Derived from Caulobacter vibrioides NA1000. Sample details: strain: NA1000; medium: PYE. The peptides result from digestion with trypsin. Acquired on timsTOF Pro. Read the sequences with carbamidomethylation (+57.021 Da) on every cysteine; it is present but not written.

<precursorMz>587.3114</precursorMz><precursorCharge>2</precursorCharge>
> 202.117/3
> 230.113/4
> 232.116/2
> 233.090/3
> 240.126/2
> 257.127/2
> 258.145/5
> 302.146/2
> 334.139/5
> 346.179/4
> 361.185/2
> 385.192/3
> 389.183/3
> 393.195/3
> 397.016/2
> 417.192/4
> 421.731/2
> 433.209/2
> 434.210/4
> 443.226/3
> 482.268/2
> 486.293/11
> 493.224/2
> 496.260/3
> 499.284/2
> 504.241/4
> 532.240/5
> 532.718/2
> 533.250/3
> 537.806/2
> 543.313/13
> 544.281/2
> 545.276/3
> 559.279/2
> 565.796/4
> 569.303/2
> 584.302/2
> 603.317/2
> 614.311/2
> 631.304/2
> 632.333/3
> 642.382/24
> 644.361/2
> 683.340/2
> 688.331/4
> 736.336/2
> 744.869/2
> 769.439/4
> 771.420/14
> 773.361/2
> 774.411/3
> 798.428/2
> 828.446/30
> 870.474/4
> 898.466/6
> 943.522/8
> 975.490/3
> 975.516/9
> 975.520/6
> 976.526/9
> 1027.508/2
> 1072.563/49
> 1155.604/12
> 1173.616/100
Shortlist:
1. TPFGEVGPLEK 0.99
Share of listed intensity explained: 72%; Backbone bonds with an ion: 9 of 10; Residues whose order the peaks leave open: P8-L9
Assigned peaks:
- y2-H2O+, 258.145
- internal FGE, 334.139
- b3+, 346.179
- b4-H2O+, 385.192
- internal FGEV, 433.209
- y4+, 486.293
- a5+, 504.241
- b5+, 532.240
- y5+, 543.313
- a6+, 603.317
- b6+, 631.304
- y6+, 642.382
- b7+, 688.331
- y7+, 771.420
- y8+, 828.446
- a9+, 870.474
- b9+, 898.466
- y9+, 975.516
- y9+ iso1, 976.526
- b10+, 1027.508
- y10+, 1072.563
- p+, 1173.616